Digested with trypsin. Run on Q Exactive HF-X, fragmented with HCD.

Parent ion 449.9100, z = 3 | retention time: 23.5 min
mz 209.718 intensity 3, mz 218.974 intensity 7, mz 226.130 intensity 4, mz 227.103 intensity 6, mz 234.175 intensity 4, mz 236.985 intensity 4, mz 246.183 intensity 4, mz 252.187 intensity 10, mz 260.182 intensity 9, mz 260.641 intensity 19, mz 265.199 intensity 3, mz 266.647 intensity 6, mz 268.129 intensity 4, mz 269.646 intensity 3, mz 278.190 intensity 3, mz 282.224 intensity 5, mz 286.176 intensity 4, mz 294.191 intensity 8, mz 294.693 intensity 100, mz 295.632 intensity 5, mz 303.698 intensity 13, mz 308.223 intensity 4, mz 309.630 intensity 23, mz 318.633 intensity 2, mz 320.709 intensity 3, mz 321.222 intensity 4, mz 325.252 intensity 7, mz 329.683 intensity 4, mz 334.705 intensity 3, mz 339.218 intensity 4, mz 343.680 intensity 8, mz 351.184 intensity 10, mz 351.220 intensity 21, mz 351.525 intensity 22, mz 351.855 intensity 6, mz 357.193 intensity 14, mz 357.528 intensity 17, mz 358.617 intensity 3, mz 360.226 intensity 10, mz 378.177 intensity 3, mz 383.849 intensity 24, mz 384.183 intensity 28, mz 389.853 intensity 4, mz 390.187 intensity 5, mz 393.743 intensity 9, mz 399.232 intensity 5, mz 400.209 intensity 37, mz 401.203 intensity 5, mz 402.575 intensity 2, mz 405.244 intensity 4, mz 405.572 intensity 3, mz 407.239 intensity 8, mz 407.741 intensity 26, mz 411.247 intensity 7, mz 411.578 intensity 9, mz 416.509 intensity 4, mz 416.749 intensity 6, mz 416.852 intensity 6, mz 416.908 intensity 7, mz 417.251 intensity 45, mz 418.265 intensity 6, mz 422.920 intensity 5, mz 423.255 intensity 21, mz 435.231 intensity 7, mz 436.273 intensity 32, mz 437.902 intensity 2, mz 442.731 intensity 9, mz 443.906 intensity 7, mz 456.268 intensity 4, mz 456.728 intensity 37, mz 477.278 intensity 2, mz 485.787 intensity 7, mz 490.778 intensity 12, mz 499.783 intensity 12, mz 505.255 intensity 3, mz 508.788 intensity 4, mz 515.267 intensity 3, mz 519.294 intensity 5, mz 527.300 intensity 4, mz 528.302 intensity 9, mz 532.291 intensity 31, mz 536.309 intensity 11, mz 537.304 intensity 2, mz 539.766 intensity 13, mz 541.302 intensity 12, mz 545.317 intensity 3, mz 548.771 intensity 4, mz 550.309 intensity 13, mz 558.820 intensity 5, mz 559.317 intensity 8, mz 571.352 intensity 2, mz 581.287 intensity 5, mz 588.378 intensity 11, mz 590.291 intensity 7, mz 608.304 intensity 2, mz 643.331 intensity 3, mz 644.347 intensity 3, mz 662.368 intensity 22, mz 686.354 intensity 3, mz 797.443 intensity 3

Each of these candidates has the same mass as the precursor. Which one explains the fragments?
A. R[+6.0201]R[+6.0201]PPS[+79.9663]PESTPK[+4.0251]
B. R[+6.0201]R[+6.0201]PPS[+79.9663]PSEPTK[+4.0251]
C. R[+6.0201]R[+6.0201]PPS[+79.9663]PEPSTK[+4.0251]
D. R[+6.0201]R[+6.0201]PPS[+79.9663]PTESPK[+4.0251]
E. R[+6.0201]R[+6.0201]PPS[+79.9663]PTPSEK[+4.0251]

C, i.e. R[+6.0201]R[+6.0201]PPS[+79.9663]PEPSTK[+4.0251].

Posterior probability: 0.99
Fragment ions: b5-H3PO4++ 294.693; p-H3PO4+++ 417.251; b7++ 456.728; y4 436.273; b7-H3PO4++ 407.741; y6 662.368; b10-H3PO4++ 550.309; b9-H2O++ 539.766; b9-H3PO4++ 499.783; b5-H3PO4 588.378; y2 252.187; b4++ 260.182; b5++ 343.680; b2 325.252; p-H2O+++ 443.906; b10-H2O++ 590.291; y4-H2O 418.265; y2-H2O 234.175; b2-NH3 308.223; y3 339.218; b8-H3PO4++ 456.268; b9++ 548.771; b8++ 505.255; b5 686.354